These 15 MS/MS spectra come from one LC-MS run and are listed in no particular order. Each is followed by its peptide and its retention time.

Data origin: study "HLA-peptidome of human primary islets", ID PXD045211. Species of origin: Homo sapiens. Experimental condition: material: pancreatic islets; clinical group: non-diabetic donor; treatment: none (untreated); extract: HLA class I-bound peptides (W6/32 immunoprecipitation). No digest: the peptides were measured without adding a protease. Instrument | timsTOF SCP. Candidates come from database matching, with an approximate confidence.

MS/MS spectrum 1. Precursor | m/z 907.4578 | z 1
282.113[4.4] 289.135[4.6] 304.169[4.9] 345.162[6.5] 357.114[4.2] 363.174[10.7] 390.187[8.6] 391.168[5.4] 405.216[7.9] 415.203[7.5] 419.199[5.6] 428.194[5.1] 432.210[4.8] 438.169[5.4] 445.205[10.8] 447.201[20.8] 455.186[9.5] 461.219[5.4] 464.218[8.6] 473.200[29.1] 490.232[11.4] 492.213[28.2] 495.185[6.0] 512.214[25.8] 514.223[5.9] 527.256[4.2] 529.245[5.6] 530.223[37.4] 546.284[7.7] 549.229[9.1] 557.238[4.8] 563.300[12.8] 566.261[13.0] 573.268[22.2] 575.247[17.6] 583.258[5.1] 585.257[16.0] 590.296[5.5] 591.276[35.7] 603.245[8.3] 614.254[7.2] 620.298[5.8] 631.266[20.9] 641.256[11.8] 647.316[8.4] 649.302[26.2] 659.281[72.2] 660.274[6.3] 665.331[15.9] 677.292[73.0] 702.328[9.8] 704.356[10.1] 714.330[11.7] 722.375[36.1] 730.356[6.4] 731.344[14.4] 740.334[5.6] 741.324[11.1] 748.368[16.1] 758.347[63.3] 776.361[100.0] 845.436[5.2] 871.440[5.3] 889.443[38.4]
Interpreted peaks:
- y7, 722.375
- b5, 473.200
- b6, 530.223
- b7, 677.292
- b8, 776.361
- b5-H2O, 455.186
- b6-H2O, 512.214
- b7-H2O, 659.281
- b8-H2O, 758.347
- a5, 445.205
- a7, 649.302
- a8, 748.368
- prec-H2O, 889.443
- GFV internal, 304.169
- GEGF internal, 391.168
- b7-H2O M+1, 660.274
Ranking:
1. GQTGEGFVI [secure]
RT (min): 48.4

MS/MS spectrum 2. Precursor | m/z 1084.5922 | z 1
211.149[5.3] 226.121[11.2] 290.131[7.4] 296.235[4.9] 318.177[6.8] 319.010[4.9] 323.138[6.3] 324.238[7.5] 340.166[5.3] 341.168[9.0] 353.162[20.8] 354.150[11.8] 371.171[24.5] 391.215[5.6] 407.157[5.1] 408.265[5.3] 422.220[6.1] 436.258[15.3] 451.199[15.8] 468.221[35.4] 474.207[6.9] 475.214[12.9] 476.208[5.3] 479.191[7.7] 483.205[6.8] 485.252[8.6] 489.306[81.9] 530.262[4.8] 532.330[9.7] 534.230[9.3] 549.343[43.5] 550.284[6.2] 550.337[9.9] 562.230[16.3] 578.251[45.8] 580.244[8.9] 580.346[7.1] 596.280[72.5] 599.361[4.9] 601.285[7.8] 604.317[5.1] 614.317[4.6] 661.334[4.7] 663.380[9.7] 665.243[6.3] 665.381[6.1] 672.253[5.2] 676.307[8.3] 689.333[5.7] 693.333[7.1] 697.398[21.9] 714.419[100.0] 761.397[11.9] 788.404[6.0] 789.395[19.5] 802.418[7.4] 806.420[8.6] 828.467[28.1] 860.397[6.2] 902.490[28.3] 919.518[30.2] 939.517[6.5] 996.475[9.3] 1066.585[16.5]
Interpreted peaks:
- y4, 489.306
- y6, 714.419
- y7, 828.467
- b3, 371.171
- b4, 468.221
- b5, 596.280
- b6, 693.333
- b7, 806.420
- b8, 919.518
- y6-NH3, 697.398
- b4-NH3, 451.199
- b6-NH3, 676.307
- b7-H2O, 788.404
- b7-NH3, 789.395
- b8-NH3, 902.490
- prec-H2O, 1066.585
- PL internal, 211.149
- PQ internal, 226.121
- QNP internal, 340.166
- PQPL internal, 436.258
- PQPLI internal, 549.343
- PQPLI internal M+1, 550.337
Ranking:
1. QQNPQPLIF [secure]
RT (min): 55.2

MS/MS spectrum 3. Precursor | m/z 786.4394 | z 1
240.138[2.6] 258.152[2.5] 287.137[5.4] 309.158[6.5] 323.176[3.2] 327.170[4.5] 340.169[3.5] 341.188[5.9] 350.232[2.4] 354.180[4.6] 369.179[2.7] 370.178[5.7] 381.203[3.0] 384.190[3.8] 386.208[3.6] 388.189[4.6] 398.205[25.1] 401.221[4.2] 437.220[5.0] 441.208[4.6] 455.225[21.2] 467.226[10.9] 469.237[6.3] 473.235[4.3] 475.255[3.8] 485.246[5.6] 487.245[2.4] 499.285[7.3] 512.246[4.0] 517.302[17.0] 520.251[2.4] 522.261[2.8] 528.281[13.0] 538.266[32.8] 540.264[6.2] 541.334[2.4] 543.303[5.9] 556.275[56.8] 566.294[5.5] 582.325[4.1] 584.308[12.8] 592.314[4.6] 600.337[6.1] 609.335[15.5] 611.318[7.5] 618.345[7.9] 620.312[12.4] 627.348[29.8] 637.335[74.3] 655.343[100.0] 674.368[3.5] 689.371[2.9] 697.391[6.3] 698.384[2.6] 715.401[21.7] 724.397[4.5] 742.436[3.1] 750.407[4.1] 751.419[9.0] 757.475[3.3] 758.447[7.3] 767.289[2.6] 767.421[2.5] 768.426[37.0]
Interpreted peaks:
- y5, 517.302
- y6, 618.345
- y7, 715.401
- b4, 398.205
- b5, 455.225
- b6, 556.275
- b7, 655.343
- y5-H2O, 499.285
- y6-H2O, 600.337
- y7-H2O, 697.391
- b5-H2O, 437.220
- b6-H2O, 538.266
- b7-H2O, 637.335
- a6, 528.281
- a7, 627.348
- prec-H2O, 768.426
- TQG internal, 287.137
- PTQ-H2O internal, 309.158
- PTQ internal, 327.170
- PTQG internal, 384.190
- QGTV internal, 386.208
- TQGT internal, 388.189
- PTQGTV internal, 584.308
- y7-H2O M+1, 698.384
Ranking:
1. APTQGTVL [secure]
RT (min): 29.1

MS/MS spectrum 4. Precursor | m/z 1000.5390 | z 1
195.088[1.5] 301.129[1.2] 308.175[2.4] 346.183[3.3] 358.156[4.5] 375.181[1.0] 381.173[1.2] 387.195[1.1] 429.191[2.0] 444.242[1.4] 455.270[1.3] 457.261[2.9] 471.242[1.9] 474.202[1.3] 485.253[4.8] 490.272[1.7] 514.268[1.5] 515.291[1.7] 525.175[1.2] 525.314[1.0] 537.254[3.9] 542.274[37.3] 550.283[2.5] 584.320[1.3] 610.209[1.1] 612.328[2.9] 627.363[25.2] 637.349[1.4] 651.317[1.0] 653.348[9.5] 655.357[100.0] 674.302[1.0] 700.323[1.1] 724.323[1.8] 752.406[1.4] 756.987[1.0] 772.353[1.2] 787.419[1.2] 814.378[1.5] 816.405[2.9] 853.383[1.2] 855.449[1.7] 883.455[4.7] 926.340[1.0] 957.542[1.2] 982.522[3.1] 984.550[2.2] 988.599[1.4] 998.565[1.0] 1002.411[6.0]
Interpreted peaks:
- y3, 346.183
- y6, 653.348
- y7, 816.405
- b4, 485.253
- b5, 542.274
- b6, 655.357
- b7, 752.406
- b8, 883.455
- b6-H2O, 637.349
- a4, 457.261
- a6, 627.363
- a8, 855.449
- prec-H2O, 982.522
- HG internal, 195.088
- YH internal, 301.129
- HGI internal, 308.175
- YHG internal, 358.156
- IYHG internal, 471.242
Ranking:
1. AIYHGIPMV [secure]
RT (min): 45.4

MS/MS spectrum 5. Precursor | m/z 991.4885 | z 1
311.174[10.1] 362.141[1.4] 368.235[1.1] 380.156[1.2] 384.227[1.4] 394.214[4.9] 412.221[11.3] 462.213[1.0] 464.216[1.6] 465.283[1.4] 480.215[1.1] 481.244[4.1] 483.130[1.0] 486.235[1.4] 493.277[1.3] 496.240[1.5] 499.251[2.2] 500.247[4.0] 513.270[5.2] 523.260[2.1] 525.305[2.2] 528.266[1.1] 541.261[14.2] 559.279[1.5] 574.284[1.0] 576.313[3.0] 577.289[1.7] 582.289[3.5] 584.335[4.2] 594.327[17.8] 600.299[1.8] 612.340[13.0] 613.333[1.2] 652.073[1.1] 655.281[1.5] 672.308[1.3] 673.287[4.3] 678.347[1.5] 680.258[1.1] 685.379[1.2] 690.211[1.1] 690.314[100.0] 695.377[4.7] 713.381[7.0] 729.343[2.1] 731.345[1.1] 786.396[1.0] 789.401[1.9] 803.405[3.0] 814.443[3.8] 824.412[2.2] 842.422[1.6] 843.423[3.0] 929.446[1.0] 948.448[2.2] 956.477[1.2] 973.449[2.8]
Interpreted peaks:
- y3, 380.156
- y6, 690.314
- y7, 803.405
- b5, 513.270
- b6, 612.340
- b7, 713.381
- b8, 842.422
- y3-H2O, 362.141
- y6-H2O, 672.308
- y6-NH3, 673.287
- y7-NH3, 786.396
- b5-NH3, 496.240
- b6-H2O, 594.327
- b7-H2O, 695.377
- b8-H2O, 824.412
- a6, 584.335
- a8, 814.443
- prec-H2O, 973.449
- PNV internal, 311.174
- SIPN internal, 412.221
- PNVTE internal, 541.261
- b6 M+1, 613.333
Ranking:
1. TSIPNVTEM [secure]
RT (min): 46.1

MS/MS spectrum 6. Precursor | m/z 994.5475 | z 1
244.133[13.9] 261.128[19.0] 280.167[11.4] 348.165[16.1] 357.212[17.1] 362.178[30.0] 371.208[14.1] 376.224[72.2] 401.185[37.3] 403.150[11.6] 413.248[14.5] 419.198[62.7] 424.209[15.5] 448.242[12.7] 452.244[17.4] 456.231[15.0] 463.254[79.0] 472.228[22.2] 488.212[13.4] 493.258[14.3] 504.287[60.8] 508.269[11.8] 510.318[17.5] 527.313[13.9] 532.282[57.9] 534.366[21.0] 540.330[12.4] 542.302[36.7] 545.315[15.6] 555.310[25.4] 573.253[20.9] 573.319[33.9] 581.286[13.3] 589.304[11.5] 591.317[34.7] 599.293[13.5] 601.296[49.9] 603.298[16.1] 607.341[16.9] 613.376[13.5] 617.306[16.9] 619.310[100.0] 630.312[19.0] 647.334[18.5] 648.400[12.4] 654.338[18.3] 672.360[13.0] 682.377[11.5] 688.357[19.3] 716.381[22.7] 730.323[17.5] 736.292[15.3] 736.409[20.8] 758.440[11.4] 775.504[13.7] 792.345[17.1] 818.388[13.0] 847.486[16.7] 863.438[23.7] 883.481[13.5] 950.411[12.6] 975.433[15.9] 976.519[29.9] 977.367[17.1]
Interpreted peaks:
- y3, 376.224
- y4, 463.254
- y8, 847.486
- b2, 261.128
- b3, 362.178
- b4, 419.198
- b5, 532.282
- b6, 619.310
- b7, 716.381
- b8, 863.438
- b4-H2O, 401.185
- b6-CH4SO, 555.310
- b6-H2O, 601.296
- a5, 504.287
- a6, 591.317
- prec-H2O, 976.519
Ranking:
1. M(ox)LTGISPFL [secure]
RT (min): 65.5

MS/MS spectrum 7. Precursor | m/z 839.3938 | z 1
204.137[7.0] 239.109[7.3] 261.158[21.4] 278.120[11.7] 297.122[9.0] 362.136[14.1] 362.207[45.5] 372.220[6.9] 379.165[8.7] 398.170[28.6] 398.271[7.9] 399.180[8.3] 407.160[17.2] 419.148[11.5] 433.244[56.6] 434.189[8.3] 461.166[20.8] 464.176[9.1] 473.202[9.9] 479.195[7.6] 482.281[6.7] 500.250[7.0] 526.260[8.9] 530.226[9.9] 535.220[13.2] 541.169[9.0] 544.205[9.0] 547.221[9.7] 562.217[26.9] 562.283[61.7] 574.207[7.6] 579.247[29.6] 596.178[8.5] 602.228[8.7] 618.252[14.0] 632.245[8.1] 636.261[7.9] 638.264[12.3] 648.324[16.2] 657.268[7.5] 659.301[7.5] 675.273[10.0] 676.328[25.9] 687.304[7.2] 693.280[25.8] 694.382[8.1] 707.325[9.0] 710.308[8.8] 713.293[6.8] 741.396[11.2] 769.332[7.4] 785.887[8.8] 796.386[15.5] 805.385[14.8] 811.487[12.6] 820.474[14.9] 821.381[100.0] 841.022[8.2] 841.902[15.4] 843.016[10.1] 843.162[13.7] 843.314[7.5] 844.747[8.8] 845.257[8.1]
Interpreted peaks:
- y2, 204.137
- y3, 261.158
- y4, 362.207
- y5, 433.244
- y6, 562.283
- y7, 676.328
- b2, 278.120
- b3, 407.160
- b5, 579.247
- b6, 636.261
- b7, 693.280
- y7-NH3, 659.301
- b4-NH3, 461.166
- b5-NH3, 562.217
- b6-H2O, 618.252
- b7-H2O, 675.273
- a3, 379.165
- prec-H2O, 821.381
Ranking:
1. YNEATGGK [secure]
RT (min): 18.5

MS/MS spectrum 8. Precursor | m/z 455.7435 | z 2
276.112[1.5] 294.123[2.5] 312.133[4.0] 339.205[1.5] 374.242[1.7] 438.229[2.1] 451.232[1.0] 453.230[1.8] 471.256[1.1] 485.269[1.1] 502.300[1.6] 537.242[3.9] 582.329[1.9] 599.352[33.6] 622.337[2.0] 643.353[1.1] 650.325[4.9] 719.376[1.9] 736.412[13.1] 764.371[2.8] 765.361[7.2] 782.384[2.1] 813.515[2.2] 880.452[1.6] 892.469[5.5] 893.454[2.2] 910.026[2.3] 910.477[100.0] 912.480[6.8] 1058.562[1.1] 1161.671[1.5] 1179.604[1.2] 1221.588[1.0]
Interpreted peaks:
- y3, 374.242
- y4, 502.300
- y5, 599.352
- y6, 736.412
- b3, 312.133
- b5, 537.242
- b6, 650.325
- b7, 764.371
- y4-NH3, 485.269
- y5-NH3, 582.329
- b3-H2O, 294.123
- a6, 622.337
- prec, 910.477
- PQI internal, 339.205
Ranking:
1. SSHPQINK [secure]
RT (min): 9.1

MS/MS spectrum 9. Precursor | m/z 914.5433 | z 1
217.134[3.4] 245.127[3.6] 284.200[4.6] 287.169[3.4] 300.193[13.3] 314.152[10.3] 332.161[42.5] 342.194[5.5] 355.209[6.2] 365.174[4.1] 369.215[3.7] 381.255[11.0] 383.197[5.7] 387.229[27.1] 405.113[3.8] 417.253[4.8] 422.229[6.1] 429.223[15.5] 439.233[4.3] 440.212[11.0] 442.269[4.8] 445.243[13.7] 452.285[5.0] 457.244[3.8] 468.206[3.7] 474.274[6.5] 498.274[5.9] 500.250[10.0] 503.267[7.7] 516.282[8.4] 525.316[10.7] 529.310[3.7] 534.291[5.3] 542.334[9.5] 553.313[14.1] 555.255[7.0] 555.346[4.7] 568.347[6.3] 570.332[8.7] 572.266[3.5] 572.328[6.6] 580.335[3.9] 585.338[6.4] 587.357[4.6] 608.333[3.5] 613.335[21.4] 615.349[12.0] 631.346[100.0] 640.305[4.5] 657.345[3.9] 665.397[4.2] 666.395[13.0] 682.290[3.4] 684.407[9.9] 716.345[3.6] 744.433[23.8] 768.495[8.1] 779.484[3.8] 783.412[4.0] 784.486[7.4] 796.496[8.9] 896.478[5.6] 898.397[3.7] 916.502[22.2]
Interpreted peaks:
- y3, 300.193
- y4, 387.229
- y5, 534.291
- y6, 631.346
- y7, 744.433
- b3, 284.200
- b4, 381.255
- b6, 615.349
- y4-H2O, 369.215
- y5-H2O, 516.282
- y6-H2O, 613.335
- a6, 587.357
- PFS-H2O internal, 314.152
- PFS internal, 332.161
- LPFS internal, 445.243
- PFSPA internal, 500.250
Ranking:
1. AVLPFSPAL [secure]
RT (min): 66.8

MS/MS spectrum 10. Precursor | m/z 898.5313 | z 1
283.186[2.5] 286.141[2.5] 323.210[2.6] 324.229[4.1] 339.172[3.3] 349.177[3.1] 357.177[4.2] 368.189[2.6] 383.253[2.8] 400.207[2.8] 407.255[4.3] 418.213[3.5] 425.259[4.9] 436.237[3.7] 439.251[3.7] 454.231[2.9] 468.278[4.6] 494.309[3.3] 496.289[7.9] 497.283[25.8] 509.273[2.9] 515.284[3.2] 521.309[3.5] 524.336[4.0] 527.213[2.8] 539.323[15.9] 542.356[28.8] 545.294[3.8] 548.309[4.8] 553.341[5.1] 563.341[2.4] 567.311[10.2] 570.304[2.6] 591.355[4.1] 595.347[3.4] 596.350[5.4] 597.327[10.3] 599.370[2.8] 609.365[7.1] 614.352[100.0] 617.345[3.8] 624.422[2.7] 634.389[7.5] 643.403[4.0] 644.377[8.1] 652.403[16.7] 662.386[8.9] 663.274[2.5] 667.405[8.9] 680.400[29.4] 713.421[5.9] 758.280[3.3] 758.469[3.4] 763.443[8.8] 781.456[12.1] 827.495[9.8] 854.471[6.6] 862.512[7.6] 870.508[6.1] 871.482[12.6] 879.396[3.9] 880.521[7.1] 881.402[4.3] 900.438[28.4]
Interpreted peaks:
- y5, 542.356
- y6, 643.403
- y8, 827.495
- b4, 357.177
- b5, 454.231
- b6, 567.311
- b7, 680.400
- b8, 781.456
- b4-H2O, 339.172
- b7-H2O, 662.386
- b8-H2O, 763.443
- prec-H2O, 880.521
- PST internal, 286.141
- PLL internal, 324.229
- PSTPLL internal, 609.365
Ranking:
1. APSTPLLTV [secure]
Likely interfering peptide: ALVPGTIQV, 1+, precursor 897.55. Ions: b6 539.323, y6 614.352, b7 652.403, y7 713.421
RT (min): 52.8

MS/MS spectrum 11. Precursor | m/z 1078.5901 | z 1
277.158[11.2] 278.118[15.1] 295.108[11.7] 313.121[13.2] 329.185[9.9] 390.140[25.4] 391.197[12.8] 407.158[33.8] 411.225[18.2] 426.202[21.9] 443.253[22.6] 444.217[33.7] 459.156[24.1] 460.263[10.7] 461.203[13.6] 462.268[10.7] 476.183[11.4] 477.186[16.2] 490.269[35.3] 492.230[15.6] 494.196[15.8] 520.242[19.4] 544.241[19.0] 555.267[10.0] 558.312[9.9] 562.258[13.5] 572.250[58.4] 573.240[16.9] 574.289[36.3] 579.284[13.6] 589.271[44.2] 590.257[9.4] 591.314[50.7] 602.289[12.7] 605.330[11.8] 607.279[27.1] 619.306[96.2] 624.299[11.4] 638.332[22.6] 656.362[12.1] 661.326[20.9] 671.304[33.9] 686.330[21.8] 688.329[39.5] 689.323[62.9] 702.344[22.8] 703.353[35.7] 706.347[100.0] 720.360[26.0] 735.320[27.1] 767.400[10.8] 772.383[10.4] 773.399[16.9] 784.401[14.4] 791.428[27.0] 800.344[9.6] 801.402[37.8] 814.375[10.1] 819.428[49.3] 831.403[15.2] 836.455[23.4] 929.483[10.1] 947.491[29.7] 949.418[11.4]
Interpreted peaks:
- y6, 703.353
- b4, 490.269
- b5, 619.306
- b6, 706.347
- b7, 819.428
- b8, 947.491
- y4-NH3, 443.253
- y6-NH3, 686.330
- b5-NH3, 602.289
- b6-H2O, 688.329
- b6-NH3, 689.323
- b7-H2O, 801.402
- b8-H2O, 929.483
- a4, 462.268
- a5, 591.314
- a7, 791.428
- SLQ internal, 329.185
- LYN internal, 391.197
- YNE internal, 407.158
- NESL internal, 444.217
- YNES internal, 494.196
- LYNE internal, 520.242
Ranking:
1. VLYNESLQL [secure]
RT (min): 53.8

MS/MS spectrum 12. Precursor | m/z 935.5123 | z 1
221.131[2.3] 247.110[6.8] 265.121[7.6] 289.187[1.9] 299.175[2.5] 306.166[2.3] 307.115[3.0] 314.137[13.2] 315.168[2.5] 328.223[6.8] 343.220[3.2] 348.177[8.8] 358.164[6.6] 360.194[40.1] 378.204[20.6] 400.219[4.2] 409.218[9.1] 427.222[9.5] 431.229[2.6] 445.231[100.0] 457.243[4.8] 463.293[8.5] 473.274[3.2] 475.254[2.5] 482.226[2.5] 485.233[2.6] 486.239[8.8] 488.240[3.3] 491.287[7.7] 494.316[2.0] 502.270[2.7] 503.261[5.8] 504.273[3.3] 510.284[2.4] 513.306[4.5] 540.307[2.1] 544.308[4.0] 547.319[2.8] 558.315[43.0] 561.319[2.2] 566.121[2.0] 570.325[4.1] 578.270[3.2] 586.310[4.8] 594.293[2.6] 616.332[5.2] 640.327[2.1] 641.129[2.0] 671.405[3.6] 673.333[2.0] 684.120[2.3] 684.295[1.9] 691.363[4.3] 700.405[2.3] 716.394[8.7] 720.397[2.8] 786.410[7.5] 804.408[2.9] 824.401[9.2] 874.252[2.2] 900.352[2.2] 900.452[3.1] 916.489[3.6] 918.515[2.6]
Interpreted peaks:
- y3, 348.177
- y4, 445.231
- y5, 558.315
- y6, 671.405
- b2, 265.121
- b3, 378.204
- b4, 491.287
- b7, 804.408
- y4-H2O, 427.222
- y5-H2O, 540.307
- b4-H2O, 473.274
- b5-H2O, 570.325
- b7-H2O, 786.410
- a4, 463.293
- PSE internal, 314.137
- TIL internal, 328.223
Ranking:
1. YTILPSEL [secure]
RT (min): 58.7

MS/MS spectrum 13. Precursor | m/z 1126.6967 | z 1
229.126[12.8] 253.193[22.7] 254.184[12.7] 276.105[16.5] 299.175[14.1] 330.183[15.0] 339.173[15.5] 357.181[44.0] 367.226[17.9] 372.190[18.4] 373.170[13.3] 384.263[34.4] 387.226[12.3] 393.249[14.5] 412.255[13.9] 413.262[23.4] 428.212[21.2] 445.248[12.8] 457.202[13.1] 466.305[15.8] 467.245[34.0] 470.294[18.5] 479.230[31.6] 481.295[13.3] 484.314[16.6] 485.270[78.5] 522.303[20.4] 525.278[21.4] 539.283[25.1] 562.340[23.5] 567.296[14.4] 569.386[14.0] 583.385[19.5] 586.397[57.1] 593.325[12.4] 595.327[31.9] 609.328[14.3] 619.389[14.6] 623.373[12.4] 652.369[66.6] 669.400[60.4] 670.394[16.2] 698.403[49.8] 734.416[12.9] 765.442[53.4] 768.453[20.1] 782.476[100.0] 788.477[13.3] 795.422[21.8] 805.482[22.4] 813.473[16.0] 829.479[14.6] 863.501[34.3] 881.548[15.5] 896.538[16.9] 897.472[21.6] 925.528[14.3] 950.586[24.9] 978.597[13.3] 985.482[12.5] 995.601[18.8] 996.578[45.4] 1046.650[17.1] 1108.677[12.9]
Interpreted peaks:
- y5, 586.397
- y7, 829.479
- b4, 412.255
- b6, 669.400
- b7, 782.476
- b8, 881.548
- b9, 995.601
- y6-NH3, 698.403
- y8-NH3, 925.528
- y9-NH3, 996.578
- b6-NH3, 652.369
- b7-NH3, 765.442
- a4, 384.263
- prec-H2O, 1108.677
- ALN internal, 299.175
- LNE-H2O internal, 339.173
- LNE internal, 357.181
- NEK internal, 372.190
- ALNE internal, 428.212
- EKLV internal, 470.294
- LNEK internal, 485.270
- b6 M+1, 670.394
Ranking:
1. IALNEKLVNL [secure]
RT (min): 49.5

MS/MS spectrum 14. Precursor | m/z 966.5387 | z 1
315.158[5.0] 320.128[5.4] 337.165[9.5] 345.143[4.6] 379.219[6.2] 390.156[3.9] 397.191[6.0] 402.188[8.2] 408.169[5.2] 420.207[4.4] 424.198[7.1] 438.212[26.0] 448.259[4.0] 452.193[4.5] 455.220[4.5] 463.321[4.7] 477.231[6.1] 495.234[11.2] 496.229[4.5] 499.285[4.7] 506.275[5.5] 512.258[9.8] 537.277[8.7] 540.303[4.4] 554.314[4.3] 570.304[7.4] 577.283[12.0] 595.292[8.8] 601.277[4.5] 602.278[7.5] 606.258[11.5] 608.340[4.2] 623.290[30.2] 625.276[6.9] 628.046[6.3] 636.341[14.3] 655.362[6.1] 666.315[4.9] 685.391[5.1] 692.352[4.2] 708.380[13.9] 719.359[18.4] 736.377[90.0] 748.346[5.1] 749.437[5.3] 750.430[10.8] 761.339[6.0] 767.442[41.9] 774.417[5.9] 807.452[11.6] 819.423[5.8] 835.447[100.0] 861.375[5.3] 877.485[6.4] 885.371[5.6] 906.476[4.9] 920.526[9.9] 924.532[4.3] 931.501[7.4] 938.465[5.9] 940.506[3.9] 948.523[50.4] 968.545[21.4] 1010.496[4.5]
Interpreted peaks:
- y7, 767.442
- b3, 337.165
- b4, 438.212
- b5, 495.234
- b6, 623.290
- b7, 736.377
- b8, 835.447
- y7-H2O, 749.437
- a6, 595.292
- a7, 708.380
- a8, 807.452
- prec-H2O, 948.523
- QHTG internal, 424.198
- b5 M+1, 496.229
Ranking:
1. AQHTGQLVL [secure]
RT (min): 28.3

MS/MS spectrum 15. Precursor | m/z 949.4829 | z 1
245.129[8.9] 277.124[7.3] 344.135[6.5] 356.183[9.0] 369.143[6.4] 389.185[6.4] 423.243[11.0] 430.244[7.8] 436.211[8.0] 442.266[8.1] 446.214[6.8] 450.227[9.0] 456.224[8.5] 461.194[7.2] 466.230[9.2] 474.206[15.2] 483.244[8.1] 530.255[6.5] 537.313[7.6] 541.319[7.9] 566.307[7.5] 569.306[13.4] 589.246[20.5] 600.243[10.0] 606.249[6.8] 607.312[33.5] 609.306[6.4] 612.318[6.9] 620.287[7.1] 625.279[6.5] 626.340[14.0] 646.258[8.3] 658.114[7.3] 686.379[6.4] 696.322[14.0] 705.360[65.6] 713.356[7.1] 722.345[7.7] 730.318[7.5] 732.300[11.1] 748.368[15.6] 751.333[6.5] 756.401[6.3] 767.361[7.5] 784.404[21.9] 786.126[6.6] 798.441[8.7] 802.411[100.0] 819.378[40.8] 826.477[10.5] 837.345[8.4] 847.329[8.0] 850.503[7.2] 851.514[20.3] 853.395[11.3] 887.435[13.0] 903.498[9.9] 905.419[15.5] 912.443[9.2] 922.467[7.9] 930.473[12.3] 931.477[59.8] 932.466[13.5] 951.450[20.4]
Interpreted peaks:
- y7, 705.360
- y8, 802.411
- b2, 245.129
- b4, 456.224
- b5, 569.306
- b6, 626.340
- b7, 713.356
- b8, 784.404
- b6-NH3, 609.306
- b7-NH3, 696.322
- b8-NH3, 767.361
- a5, 541.319
- a8, 756.401
- prec-H2O, 931.477
- prec-NH3, 932.466
Ranking:
1. FPPNLGSAF [secure]
RT (min): 58.0